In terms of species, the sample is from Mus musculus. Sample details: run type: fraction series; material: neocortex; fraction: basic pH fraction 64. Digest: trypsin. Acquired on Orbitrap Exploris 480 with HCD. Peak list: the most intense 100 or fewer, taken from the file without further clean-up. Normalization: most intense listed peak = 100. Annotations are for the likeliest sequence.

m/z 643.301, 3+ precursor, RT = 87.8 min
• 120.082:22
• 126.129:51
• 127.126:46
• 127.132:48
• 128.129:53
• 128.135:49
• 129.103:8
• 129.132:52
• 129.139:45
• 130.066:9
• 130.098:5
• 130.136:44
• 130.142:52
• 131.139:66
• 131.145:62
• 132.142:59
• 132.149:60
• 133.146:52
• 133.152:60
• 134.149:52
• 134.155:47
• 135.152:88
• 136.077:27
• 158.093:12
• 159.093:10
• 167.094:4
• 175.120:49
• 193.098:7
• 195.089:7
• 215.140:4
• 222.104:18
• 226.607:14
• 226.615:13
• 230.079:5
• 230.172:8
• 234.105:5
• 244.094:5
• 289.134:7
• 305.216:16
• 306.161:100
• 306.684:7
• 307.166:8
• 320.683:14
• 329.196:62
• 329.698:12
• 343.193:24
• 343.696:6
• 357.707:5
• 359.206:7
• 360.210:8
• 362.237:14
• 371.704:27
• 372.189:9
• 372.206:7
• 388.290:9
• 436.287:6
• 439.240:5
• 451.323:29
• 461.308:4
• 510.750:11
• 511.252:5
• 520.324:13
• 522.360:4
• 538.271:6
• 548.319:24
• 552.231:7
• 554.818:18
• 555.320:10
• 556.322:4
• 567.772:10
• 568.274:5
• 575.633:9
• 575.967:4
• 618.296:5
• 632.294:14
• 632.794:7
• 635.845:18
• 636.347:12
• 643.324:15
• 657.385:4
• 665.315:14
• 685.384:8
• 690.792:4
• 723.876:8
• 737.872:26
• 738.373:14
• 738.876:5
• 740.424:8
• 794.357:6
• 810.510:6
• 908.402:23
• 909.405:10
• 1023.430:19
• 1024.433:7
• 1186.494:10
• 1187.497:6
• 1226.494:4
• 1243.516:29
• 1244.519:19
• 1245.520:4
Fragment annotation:
126.129	tag reporter
127.126	tag reporter
127.132	tag reporter
128.129	tag reporter
128.135	tag reporter
129.132	tag reporter
129.139	tag reporter
130.136	tag reporter
130.142	tag reporter
131.139	tag reporter
131.145	tag reporter
132.142	tag reporter
132.149	tag reporter
133.146	tag reporter
133.152	tag reporter
134.149	tag reporter
134.155	tag reporter
135.152	tag reporter
136.077	imm(Y)
158.093	y1-NH3+
159.093	imm(W)
167.094	internal-HG-CO
175.120	y1+
195.089	internal-HG
230.079	internal-DN
244.094	internal-NE
289.134	y2-NH3+
305.216	whole tag
306.161	y2+
307.166	y2+ isotope
343.193	b3++
343.696	b3++ isotope
362.237	b1+
371.704	b4++
372.206	b4++ isotope
510.750	b6++
511.252	b6++ isotope
520.324	a2+
548.319	b2+
552.231	y4+
567.772	b7++
568.274	b7++ isotope
632.294	b8++
632.794	b8++ isotope
657.385	a3+
665.315	y5+
685.384	b3+
690.792	y11++
794.357	y6+
908.402	y7+
909.405	y7+ isotope
1023.430	y8+
1024.433	y8+ isotope
1186.494	y9+
1187.497	y9+ isotope
1226.494	y10-NH3+
1243.516	y10+
1244.519	y10+ isotope
1245.520	y10+ 2nd isotope
Candidate: [TMTpro]-GWHGYDNELMDMR
Estimated confidence: high, 99%
Alternatives: none
Modified residues: a TMTpro tag on the N-terminus
Formula: C77[13C]7H123N21[15N]2O25S2
Taxon: Mus musculus
Stretches of unproven order: M10-D11